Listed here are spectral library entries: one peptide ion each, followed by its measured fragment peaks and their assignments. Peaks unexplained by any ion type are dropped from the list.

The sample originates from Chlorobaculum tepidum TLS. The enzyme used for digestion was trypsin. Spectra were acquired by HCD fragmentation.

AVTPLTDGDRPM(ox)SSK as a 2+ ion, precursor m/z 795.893
272.160	40	b3
312.192	32	int(TPL)
427.217	22	int(PLTD)
501.267	22	y5-CH4SO
628.316	80	y12-CH4SO^2
657.369	19	y6-CH4SO
660.316	100	y12^2
710.839	26	y13^2
711.340	40	y13^2 iso1
721.367	20	y6
829.415	48	y8-CH4SO
893.415	40	y8
944.444	40	y9-CH4SO
1008.447	19	y9
1045.490	100	y10-CH4SO
1109.493	59	y10
1158.571	31	y11-CH4SO
1222.576	20	y11
1255.627	88	y12-CH4SO
1319.624	56	y12
1320.634	61	y12 iso1
Assignment confidence: confident

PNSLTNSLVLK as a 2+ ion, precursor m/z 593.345
184.108	31	a2
195.076	9	b2-NH3
201.123	9	int(SL)
202.082	17	int(NS)
212.103	100	b2
216.098	9	int(TN)
242.186	11	y2-H2O
260.197	52	y2
281.124	25	b3-H2O
282.108	9	b3-NH3
285.119	13	int(TNS-H2O)
297.156	9	int(NSL-H2O)
299.135	54	b3
303.130	16	int(TNS)
315.166	21	int(NSL)
359.265	25	y3
394.209	9	b4-H2O
414.234	8	int(NSLV)
416.214	25	int(NSLT)
472.349	12	y4
559.381	16	y5
673.424	20	y6
696.330	12	b7-H2O
697.319	9	b7-NH3
714.341	12	b7
774.471	62	y7
810.402	8	b8-NH3
887.554	20	y8
974.586	49	y9
1071.609	11	y10-NH3
1088.629	48	y10
Assignment confidence: confident

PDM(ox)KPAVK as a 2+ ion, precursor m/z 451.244
185.092	40	a2
213.087	54	b2
345.204	30	y6^2
360.123	28	b3
396.262	18	y4-H2O
414.271	100	y4
419.245	43	parent-CH4SO^2
424.221	18	b4-CH4SO
488.217	22	b4
625.403	52	y6-CH4SO
740.431	70	y7-CH4SO
804.429	59	y7
Assignment confidence: confident

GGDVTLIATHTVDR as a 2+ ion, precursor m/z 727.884
230.077	61	b3
301.150	27	a4
329.146	16	b4
430.193	27	b5
490.262	21	y4
525.268	32	b6-H2O
543.276	22	b6
627.322	17	y5
799.406	100	y7
912.490	58	y8
1025.573	27	y9
1126.619	23	y10
Assignment confidence: confident